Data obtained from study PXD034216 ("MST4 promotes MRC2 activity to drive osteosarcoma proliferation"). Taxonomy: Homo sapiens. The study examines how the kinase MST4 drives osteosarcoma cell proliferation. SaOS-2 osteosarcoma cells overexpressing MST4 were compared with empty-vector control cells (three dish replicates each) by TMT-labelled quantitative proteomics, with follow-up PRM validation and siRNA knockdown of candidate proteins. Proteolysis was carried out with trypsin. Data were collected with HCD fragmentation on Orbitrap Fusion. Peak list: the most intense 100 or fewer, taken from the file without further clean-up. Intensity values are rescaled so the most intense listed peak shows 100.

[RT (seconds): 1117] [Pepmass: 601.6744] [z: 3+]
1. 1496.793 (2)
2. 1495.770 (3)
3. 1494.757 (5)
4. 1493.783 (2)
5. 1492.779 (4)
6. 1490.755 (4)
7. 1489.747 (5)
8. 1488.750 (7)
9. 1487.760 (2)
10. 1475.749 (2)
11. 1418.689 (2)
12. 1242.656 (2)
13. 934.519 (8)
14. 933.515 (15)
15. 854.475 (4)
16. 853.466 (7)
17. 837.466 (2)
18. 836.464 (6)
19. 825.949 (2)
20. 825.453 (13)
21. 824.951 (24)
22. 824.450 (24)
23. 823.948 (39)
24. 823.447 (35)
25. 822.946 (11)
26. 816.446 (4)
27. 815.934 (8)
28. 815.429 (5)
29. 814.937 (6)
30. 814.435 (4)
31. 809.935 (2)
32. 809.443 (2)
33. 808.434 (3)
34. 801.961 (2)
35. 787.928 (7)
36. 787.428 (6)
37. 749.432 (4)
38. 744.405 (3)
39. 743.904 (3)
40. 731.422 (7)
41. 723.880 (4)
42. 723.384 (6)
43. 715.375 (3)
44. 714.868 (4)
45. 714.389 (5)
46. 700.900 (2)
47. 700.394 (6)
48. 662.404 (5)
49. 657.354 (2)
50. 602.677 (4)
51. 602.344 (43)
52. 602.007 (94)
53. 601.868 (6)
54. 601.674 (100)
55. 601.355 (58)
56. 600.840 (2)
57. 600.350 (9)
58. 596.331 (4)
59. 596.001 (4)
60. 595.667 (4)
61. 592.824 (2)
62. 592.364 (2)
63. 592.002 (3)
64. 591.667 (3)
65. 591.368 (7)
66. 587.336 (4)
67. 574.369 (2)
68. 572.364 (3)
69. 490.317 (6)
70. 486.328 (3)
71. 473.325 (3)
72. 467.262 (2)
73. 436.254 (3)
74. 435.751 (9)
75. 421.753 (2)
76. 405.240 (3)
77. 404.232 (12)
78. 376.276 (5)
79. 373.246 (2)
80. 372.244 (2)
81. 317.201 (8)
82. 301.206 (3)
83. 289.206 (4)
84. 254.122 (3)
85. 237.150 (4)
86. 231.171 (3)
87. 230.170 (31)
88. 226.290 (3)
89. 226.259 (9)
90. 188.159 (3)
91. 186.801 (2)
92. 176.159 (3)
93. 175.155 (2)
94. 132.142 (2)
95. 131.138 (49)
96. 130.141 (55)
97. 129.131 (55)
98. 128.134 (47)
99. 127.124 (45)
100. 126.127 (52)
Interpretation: (+229.16)-SSPVNRPSSATNK(+229.16)
Assignment confidence: 0.99
Not ruled out: none
Mods: a TMT 6/10/11-plex tag on the N-terminus and a TMT 6/10/11-plex tag on K13 | Chemical formula: C70[13C]8H133N21[15N]2O25 | Monoisotopic mass: 1802.0052 Da | Share of listed intensity explained: 65% | Cleavages seen: 10 of 12 | Protein match: E1A-binding protein p400 (EP400, Q96L91) | Position in protein: 721-733 | Taxon: Homo sapiens | Residues the ladder does not order: P3-N5
Fragment annotation: reporter ion 126.127, reporter ion 127.124, reporter ion 128.134, reporter ion 129.131, reporter ion 130.141, reporter ion 131.138, reporter ion isotope 132.142, intact tag 230.170, intact tag isotope 231.171, y2-NH3++ 237.150, a1 289.206, b1 317.201, y1 376.276, b2 404.232, b2 isotope 405.240, b6++ 435.751, b6++ isotope 436.254, y7++ 467.262, y2 490.317, y3 591.368, precursor-H2O+++ 595.667, precursor-H2O+++ isotope 596.001, precursor-H2O+++ 2nd isotope 596.331, precursor+++ 601.674, precursor+++ isotope 602.007, precursor+++ 2nd isotope 602.344, precursor+++ 3rd isotope 602.677, b11++ 657.354, y4 662.404, y11++ 700.394, y11++ isotope 700.900, b5 714.389, y5-H2O 731.422, y12++ 743.904, y12++ isotope 744.405, y5 749.432, y6 836.464, y6 isotope 837.466, b6-NH3 853.466, b6-NH3 isotope 854.475, y7 933.515, y7 isotope 934.519